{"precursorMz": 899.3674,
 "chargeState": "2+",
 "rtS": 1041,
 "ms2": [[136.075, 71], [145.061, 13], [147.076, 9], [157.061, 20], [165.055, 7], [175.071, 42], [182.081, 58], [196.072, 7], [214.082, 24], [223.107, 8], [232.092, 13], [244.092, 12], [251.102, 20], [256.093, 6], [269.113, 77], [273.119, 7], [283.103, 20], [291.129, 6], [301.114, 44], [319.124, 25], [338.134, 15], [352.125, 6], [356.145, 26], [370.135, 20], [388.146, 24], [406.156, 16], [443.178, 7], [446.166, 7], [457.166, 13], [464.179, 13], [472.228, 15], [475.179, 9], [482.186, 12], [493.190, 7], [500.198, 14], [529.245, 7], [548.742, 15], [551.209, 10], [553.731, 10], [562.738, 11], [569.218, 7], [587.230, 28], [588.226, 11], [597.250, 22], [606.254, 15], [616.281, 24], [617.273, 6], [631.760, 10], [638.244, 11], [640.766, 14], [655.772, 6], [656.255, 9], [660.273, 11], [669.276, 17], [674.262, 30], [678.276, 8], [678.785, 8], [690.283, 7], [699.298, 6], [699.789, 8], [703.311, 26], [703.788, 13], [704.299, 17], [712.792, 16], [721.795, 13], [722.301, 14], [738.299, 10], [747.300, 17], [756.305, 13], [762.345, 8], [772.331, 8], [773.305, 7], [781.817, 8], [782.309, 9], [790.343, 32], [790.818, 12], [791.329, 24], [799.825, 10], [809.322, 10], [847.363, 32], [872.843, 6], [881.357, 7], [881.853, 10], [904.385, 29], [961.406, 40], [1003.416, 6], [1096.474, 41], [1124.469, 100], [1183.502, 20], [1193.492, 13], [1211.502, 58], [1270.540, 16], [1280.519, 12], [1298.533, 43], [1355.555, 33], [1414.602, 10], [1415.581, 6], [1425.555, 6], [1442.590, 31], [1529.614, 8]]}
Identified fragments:
| m/z | ion |
|---|---|
| 136.075 | imm. Y |
| 145.061 | int GS |
| 147.076 | int SS-CO |
| 157.061 | int SS-H2O |
| 175.071 | int SS |
| 182.081 | y1 |
| 214.082 | int GSS-H2O |
| 232.092 | int GSS |
| 251.102 | y2-H2O |
| 269.113 | y2 |
| 319.124 | int GSSS |
| 338.134 | y3-H2O |
| 356.145 | y3 |
| 443.178 | y4 |
| 472.228 | b6 |
| 482.186 | y5-H2O |
| 500.198 | y5 |
| 529.245 | b7 |
| 553.731 | b14-H2O++ |
| 562.738 | b14++ |
| 569.218 | y6-H2O |
| 587.230 | y6 |
| 597.250 | b15-H2O++ |
| 606.254 | b15++ |
| 616.281 | b8 |
| 640.766 | b16-H2O++ |
| 656.255 | y7-H2O |
| 669.276 | b17-H2O++ |
| 674.262 | y7 |
| 678.276 | b17++ |
| 703.311 | b9 |
| 712.792 | b18-H2O++ |
| 721.795 | b18++ |
| 722.301 | b18++ 13C |
| 756.305 | b19-H2O++ |
| 762.345 | a10 |
| 772.331 | b10-H2O |
| 790.343 | b10 |
| 799.825 | b20-H2O++ |
| 847.363 | b11 |
| 904.385 | b12 |
| 961.406 | b13 |
| 1096.474 | a14 |
| 1124.469 | b14 |
| 1183.502 | a15 |
| 1193.492 | b15-H2O |
| 1211.502 | b15 |
| 1270.540 | a16 |
| 1280.519 | b16-H2O |
| 1298.533 | b16 |
| 1355.555 | b17 |
| 1425.555 | b18-NH3 |
| 1442.590 | b18 |
| 1529.614 | b19 |
Leading candidate: GGSGGRGSSSGGGYSSGSSSY (confidence 0.99)
Modified residues: none
Formula: C69H104N24O33
Calculated monoisotopic mass: 1796.7198 Da
Share of listed intensity explained: 71%
Bond coverage: 15 of 20
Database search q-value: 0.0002
Neutral mass: 1796.720 Da

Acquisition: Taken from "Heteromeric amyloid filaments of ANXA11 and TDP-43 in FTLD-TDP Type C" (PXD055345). Species: Homo sapiens. The sample: material: prefrontal cortex, sarkosyl-insoluble filament extract; clinical group: FTLD-TDP type C; extract: sarkosyl-insoluble, chymotrypsin digest; fraction: 1. The proteins had been digested by chymotrypsin. Recorded with HCD fragmentation (instrument: Q Exactive Plus).